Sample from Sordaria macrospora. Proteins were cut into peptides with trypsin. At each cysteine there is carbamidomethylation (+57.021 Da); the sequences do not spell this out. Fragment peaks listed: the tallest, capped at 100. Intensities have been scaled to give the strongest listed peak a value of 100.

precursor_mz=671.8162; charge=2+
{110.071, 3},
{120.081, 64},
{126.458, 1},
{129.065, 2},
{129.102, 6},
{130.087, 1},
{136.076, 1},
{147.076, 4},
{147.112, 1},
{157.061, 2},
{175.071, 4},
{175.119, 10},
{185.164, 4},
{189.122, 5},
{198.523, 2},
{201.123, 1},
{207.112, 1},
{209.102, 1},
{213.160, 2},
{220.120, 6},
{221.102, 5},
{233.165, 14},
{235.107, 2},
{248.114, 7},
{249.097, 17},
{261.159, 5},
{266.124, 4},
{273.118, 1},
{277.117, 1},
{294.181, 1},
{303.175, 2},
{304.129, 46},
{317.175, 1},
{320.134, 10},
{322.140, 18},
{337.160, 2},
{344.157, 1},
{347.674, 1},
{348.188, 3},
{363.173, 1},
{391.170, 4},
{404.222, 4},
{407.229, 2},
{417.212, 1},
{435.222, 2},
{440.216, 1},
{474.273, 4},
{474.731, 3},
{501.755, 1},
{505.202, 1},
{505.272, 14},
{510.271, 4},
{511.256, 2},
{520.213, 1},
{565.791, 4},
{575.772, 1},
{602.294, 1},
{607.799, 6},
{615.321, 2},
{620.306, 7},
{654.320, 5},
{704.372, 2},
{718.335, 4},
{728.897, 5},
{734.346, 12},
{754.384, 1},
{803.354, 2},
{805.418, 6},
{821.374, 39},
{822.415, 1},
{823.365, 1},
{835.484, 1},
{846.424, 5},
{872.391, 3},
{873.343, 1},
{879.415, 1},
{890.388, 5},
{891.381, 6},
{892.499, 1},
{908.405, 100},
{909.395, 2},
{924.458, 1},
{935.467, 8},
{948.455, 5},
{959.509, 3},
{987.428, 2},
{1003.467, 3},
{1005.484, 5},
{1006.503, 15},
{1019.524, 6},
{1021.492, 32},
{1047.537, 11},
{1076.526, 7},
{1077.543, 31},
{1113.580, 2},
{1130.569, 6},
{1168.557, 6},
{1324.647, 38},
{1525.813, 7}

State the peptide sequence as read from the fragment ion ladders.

Converting the precursor at m/z 671.8162 (2+) to neutral mass gives 1341.618 Da.

The y ions, taken from the C-terminus, build up from water plus a proton (19.018):
y1 175.119: +156.101 = R
y2 303.175: +128.056 = Q
y3 404.222: +101.047 = T
y4 505.272: +101.050 = T
y5 620.306: +115.034 = D
y6 734.346: +114.040 = N
y7 821.374: +87.028 = S
y8 908.405: +87.031 = S
y9 1021.492: +113.087 = L/I
y10 1168.557: +147.065 = F
The last y ion falls 174.07 short of MH+, which corresponds to maybe S + S

b ladder, read from the N-terminal end, beginning with a proton (1.007):
b2 175.071: +174.064 = maybe S + S
b3 322.140: +147.069 = F
b4 435.222: +113.082 = L/I

That gives {174.064}FLSSNDTTQR; these steps do not settle the rest. Each L may be isoleucine.

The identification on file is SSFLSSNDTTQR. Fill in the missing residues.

Gap 174.064 -> SS (174.064)
Calculated mass 1341.616 Da; observed 1341.618 Da.

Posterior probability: 0.99
Annotated peaks:
175.119	y1
303.175	y2
404.222	y3
505.272	y4
620.306	y5
734.346	y6
821.374	y7
908.405	y8
1021.492	y9
1168.557	y10
175.071	b2
322.140	b3
435.222	b4
602.294	y5-18
803.354	y7-18
890.388	y8-18
891.381	y8-17
1003.467	y9-18
575.772	y10-18^2
157.061	b2-18
304.129	b3-18
417.212	b4-18
147.076	a2
407.229	a4
201.123	int LS
207.112	int SF-28
233.165	int FL-28
235.107	int SF
261.159	int FL
348.188	int SFL
120.081	immonium F